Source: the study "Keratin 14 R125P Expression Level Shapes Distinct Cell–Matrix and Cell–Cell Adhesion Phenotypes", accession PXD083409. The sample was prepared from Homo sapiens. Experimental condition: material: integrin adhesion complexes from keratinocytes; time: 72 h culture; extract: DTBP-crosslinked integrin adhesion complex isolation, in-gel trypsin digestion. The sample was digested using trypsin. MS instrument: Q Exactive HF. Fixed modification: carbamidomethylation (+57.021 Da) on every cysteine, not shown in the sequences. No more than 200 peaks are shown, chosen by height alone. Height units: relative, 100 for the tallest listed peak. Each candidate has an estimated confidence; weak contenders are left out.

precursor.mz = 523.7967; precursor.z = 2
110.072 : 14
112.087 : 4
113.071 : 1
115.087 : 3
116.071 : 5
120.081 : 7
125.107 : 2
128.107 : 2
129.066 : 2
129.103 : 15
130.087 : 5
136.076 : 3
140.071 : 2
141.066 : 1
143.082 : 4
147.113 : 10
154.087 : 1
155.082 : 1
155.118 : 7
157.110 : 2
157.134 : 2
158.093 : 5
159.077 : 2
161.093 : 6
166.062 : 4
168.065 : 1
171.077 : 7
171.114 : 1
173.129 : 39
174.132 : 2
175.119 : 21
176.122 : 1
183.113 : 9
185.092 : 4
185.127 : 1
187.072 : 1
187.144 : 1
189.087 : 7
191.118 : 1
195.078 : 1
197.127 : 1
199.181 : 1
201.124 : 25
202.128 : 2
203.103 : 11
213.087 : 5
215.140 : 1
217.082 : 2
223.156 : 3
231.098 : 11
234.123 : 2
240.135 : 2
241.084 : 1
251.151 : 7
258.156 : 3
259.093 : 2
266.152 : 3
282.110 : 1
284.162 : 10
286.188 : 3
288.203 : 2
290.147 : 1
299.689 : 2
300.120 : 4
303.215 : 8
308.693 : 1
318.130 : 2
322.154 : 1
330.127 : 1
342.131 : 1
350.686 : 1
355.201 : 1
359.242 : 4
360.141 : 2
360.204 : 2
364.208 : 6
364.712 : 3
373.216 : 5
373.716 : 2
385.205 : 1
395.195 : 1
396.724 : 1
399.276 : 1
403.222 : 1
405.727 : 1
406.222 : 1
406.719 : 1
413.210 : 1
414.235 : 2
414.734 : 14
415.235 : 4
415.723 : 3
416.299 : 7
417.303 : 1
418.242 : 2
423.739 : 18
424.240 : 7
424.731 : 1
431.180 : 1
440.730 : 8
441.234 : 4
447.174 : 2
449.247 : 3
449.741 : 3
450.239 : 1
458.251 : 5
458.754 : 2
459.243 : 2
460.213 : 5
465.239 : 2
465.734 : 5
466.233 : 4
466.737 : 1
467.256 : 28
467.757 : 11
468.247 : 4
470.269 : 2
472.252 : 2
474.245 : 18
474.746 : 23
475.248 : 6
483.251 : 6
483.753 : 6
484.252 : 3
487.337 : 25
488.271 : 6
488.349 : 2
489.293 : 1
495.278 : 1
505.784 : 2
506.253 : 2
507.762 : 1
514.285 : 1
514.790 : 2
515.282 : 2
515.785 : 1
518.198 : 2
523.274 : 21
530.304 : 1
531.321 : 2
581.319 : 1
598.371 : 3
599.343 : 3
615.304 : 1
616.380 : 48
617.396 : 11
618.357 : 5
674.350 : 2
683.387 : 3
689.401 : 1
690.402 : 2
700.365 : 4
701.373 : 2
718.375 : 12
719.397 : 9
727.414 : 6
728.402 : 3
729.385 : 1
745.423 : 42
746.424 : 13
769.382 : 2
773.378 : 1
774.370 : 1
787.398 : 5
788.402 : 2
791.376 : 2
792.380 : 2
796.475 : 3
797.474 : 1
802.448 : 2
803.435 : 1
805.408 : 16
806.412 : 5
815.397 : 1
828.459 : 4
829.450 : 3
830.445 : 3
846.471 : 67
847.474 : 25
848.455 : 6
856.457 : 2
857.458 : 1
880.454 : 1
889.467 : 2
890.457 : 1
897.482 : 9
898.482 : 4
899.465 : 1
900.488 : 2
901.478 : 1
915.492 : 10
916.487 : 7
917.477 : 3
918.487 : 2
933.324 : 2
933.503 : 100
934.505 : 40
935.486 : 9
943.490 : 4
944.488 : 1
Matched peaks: 112.09 imm R-NH3; 129.10 y1-H2O; 130.09 y1-NH3; 147.11 y1; 157.13 AI-CO internal; 161.09 ST-CO internal; 171.08 ST-H2O internal; 173.13 a2; 174.13 a2 isotope; 183.11 b2-H2O; 185.13 AI internal; 189.09 ST internal; 201.12 b2; 202.13 b2 isotope; 203.10 TE-CO internal; 213.09 TE-H2O internal; 231.10 TE internal; 241.08 EE-H2O internal; 259.09 EE internal; 284.16 b3-H2O; 286.19 y2-NH3; 299.69 y5-H2O 2+; 300.12 STE-H2O internal; 303.22 y2; 308.69 y5 2+; 318.13 STE internal; 342.13 TEE-H2O internal; 360.14 TEE internal; 364.21 y6-H2O 2+; 364.71 y6-H2O 2+ isotope; 373.22 y6 2+; 373.72 y6 2+ isotope; 399.28 y3-NH3; 414.73 y7-H2O 2+; 415.24 y7-H2O 2+ isotope; 416.30 y3; 417.30 y3 isotope; 423.74 y7 2+; 424.24 y7 2+ isotope; 431.18 TEEA internal; 447.17 STEE internal; 458.25 y8-H2O 2+; 458.75 y8-H2O 2+ isotope; 467.26 y8 2+; 467.76 y8 2+ isotope; 487.34 y4; 514.79 parent-H2O 2+; 515.28 parent-NH3 2+; 515.79 parent-NH3 2+ isotope; 598.37 y5-H2O; 616.38 y5; 727.41 y6-H2O; 728.40 y6-NH3; 745.42 y6; 746.42 y6 isotope; 828.46 y7-H2O; 829.45 y7-NH3; 846.47 y7; 847.47 y7 isotope; 900.49 b8; 915.49 y8-H2O; 933.50 y8; 934.51 y8 isotope
Best match: ISTEEAIRK, almost certain, 99%
Calculated monoisotopic mass: 1045.5768 Da
Precursor error: +2.0 ppm
Protein: Desmoplakin (DSP, P15924)
Residues: 2745-2753
Taxon: Homo sapiens
Observed mass: 1045.579 Da